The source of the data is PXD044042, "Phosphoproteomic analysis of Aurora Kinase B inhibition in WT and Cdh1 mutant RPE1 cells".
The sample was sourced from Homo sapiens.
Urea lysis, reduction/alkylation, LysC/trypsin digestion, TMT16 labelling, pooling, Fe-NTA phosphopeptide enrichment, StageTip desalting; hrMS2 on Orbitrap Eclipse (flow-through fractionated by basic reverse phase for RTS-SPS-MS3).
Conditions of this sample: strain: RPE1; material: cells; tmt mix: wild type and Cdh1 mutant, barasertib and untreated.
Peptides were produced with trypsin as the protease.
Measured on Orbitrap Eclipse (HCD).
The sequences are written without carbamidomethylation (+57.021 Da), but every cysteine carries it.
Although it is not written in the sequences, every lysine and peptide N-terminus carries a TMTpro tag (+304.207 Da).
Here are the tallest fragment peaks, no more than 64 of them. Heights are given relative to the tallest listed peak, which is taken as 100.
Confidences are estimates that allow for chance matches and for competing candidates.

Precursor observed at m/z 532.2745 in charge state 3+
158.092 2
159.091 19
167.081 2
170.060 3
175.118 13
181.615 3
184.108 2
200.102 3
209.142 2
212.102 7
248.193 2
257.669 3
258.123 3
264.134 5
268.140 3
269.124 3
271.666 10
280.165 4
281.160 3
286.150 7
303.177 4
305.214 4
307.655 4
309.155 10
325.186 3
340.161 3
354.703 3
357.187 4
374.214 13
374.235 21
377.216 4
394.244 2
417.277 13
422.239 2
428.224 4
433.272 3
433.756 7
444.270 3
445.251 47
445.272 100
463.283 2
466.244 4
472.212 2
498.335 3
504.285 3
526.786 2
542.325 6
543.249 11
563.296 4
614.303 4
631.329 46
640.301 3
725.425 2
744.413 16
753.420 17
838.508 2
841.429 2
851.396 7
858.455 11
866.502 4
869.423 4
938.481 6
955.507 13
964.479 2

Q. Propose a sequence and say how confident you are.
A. S[Phospho]APPNLWAAQR
Confidence: 0.99
Runners-up: none in contention

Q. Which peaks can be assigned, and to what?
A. 175.118 (y(1)), 303.177 (y(2)), 374.214 (y(3)), 445.251 (y(4)), 631.329 (y(5)), 744.413 (y(6)), 858.455 (y(7)), 955.507 (y(8)), 526.786 (y(9)(2+)), 472.212 (b(1)), 543.249 (b(2)), 640.301 (b(3)), 851.396 (b(5)), 964.479 (b(6)), 158.092 (y(1)-NH3), 286.150 (y(2)-NH3), 357.187 (y(3)-NH3), 428.224 (y(4)-NH3), 614.303 (y(5)-NH3), 307.655 (y(5)-NH3(2+)), 841.429 (y(7)-NH3), 938.481 (y(8)-NH3), 445.272 (b(2)-H3PO4), 542.325 (b(3)-H3PO4), 753.420 (b(5)-H3PO4), 866.502 (b(6)-H3PO4), 184.108 (int(PN-CO)), 200.102 (int(AQ)), 212.102 (int(PN)), 258.123 (int(WA)), 309.155 (int(PPN)), 325.186 (int(PNL)), 422.239 (int(PPNL)), 159.091 (imm(W)), 305.214 (intact tag)

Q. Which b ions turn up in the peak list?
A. b1, b2, b3, b5 and b6.